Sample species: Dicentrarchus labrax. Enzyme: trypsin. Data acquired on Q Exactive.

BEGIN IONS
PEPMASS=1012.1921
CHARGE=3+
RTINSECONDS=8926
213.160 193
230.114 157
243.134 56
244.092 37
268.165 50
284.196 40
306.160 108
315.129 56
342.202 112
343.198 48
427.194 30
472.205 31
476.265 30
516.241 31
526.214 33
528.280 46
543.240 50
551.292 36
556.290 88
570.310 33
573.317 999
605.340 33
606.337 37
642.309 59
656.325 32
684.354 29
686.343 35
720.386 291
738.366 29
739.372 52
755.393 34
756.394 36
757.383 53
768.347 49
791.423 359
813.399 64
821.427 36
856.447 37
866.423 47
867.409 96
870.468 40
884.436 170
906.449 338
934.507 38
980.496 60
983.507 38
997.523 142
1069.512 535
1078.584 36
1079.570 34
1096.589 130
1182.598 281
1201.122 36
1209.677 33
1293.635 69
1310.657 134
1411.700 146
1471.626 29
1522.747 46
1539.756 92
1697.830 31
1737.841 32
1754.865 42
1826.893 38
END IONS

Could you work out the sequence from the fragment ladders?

The 3+ precursor ion, m/z 1012.1921, has neutral mass 3033.554 Da.

From the C-terminus, the y series, with water plus one proton (19.018) as its origin:
y2 306.160: +287.142 = a gap that could be M + R, or T + W
y4 476.265: +170.105 = a gap that could be A + V, or G + L/I
y5 573.317: +97.052 = P
y6 720.386: +147.069 = F
y7 791.423: +71.037 = A
y8 906.449: +115.026 = D
y9 1069.512: +163.063 = Y
y10 1182.598: +113.086 = L/I
y11 1310.657: +128.059 = Q
y12 1411.700: +101.043 = T
y13 1539.756: +128.056 = Q
y15 1697.830: +158.074 = a gap that could be A + S, or G + T
y16 1754.865: +57.035 = G
Subtracting the last y ion from MH+: 1279.70 = a gap of unknown composition

For the b series, read from the N-terminus and start from a proton (1.007):
b2 213.160: +212.153 = a gap that could be L/I + V
b3 342.202: +129.042 = E
b5 570.310: +228.108 = a gap that could be D + L/I, or E + V, or M + P
b6 684.354: +114.044 = N
b7 813.399: +129.045 = E
b8 884.436: +71.037 = A
b9 997.523: +113.087 = L/I
b10 1096.589: +99.066 = V
b11 1209.677: +113.088 = L/I

Across the two ladders, b 1209.677 to the complement of y 1754.865: 71.03 = A

Putting the steps together: (212.153 Da)E(228.108 Da)NEALVLAG(158.074 Da)QTQLYDAFP(170.105 Da)(287.142 Da). This is not a full sequence. Mass does not tell L from I, so L stands for either.

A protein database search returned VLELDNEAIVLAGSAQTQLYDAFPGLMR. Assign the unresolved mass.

VL accounts for the 212.153 gap (calc. 212.152).
LD accounts for the 228.108 gap (calc. 228.111).
SA accounts for the 158.074 gap (calc. 158.069).
GL accounts for the 170.105 gap (calc. 170.106).
MR accounts for the 287.142 gap (calc. 287.142).
Total: 3033.548 Da calculated, 3033.554 Da from the precursor.

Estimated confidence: 0.99
Assigned peaks: 213.16 is b2 | 230.11 is internal QT | 243.13 is internal LE | 244.09 is internal NE | 268.17 is internal PGL | 284.20 is internal AIV | 306.16 is y2 | 315.13 is internal NEA | 342.20 is b3 | 343.20 is internal TQL | 472.21 is internal ELDN | 476.27 is y4 | 556.29 is y5-NH3 | 570.31 is b5 | 573.32 is y5 | 684.35 is b6 | 720.39 is y6 | 791.42 is y7 | 813.40 is b7 | 856.45 is a8 | 866.42 is b8-H2O | 867.41 is b8-NH3 | 884.44 is b8 | 906.45 is y8 | 980.50 is b9-NH3 | 997.52 is b9 | 1069.51 is y9 | 1078.58 is b10-H2O | 1079.57 is b10-NH3 | 1096.59 is b10 | 1182.60 is y10 | 1209.68 is b11 | 1293.64 is y11-NH3 | 1310.66 is y11 | 1411.70 is y12 | 1522.75 is y13-NH3 | 1539.76 is y13 | 1697.83 is y15 | 1737.84 is y16-NH3 | 1754.87 is y16